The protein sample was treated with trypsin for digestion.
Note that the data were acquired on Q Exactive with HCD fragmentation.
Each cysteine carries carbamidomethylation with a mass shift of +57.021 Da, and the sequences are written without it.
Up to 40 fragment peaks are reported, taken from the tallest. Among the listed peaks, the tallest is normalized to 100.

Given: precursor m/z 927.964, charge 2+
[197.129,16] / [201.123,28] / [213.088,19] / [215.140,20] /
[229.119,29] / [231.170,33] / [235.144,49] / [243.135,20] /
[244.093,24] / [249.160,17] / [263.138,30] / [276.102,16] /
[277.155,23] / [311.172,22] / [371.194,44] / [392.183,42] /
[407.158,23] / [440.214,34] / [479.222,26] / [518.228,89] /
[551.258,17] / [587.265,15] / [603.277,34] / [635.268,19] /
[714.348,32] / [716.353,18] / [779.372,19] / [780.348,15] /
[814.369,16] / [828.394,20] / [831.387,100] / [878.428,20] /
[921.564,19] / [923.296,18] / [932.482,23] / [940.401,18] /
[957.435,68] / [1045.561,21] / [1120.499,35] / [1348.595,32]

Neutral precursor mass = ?
1853.913 Da [(m/z − 1.00728) × 2].

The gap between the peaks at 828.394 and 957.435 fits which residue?
The distance between the peaks is 129.041, which fits the residue mass of glutamate (E), 129.043.

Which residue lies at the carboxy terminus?
Leucine or isoleucine (L/I)

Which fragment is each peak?
518.228 b4, 957.435 b8, 371.194 b3, 392.183 int. YLD, 1120.499 b9, 603.277 int. PVNEY, 440.214 int. PVNE, 231.170 y2, 714.348 b6, 407.158 int. NEY, 311.172 int. PVN, 243.135 b2, 828.394 b7, 215.140 a2, 940.401 b8-NH3

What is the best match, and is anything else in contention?
LEQM[Oxidation]PVNEYLDLYVI
Estimated probability: 0.99

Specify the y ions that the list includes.
y2.

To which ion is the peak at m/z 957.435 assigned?
The peak at m/z 957.435 is assigned to b8, which represents the first 8 residues (LEQMPVNE), charge 1+.

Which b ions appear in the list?
b2, b3, b4, b6, b7, b8 and b9.